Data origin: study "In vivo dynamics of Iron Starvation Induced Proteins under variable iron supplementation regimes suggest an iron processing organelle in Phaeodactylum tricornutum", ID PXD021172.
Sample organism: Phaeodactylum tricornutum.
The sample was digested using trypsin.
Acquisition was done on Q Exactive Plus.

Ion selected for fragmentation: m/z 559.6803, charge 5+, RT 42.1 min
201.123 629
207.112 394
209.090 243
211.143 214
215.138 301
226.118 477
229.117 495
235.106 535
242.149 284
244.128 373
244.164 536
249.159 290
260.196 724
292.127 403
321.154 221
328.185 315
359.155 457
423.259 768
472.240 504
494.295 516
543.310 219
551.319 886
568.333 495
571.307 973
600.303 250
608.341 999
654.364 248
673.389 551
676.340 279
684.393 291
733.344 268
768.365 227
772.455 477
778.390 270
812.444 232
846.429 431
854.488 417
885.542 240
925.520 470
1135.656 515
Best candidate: DKDLVIQYSVKHEQDLDC[Carbamidomethyl]GGAYIK
Confidence in the match: 99%
PTMs: carbamidomethylation on C18 | Chemical formula: C122H192N32O41S | Precursor error: +0.3 ppm | Share of listed intensity explained: 64% | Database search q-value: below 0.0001 | Neutral mass: 2793.365 Da
Ions assigned:
201.123 629 internal-DL-CO
207.112 394 internal-AY-CO
209.090 243 unassigned
211.143 214 unassigned
215.138 301 unassigned
226.118 477 b(2)-H2O
229.117 495 internal-DL
235.106 535 internal-AY
242.149 284 internal-IQ
244.128 373 b(2)
244.164 536 unassigned
249.159 290 unassigned
260.196 724 y(2)
292.127 403 internal-QY
321.154 221 unassigned
328.185 315 internal-DLV
359.155 457 b(3)
423.259 768 y(3)
472.240 504 b(4)
494.295 516 y(4)
543.310 219 a(5)
551.319 886 y(5)
568.333 495 unassigned
571.307 973 b(5)
600.303 250 b(15)+++
608.341 999 y(6)
654.364 248 unassigned
673.389 551 unassigned
676.340 279 b(17)+++
684.393 291 b(6)
733.344 268 unassigned
768.365 227 y(7)
772.455 477 unassigned
778.390 270 unassigned
812.444 232 b(7)
846.429 431 unassigned
854.488 417 unassigned
885.542 240 unassigned
925.520 470 unassigned
1135.656 515 unassigned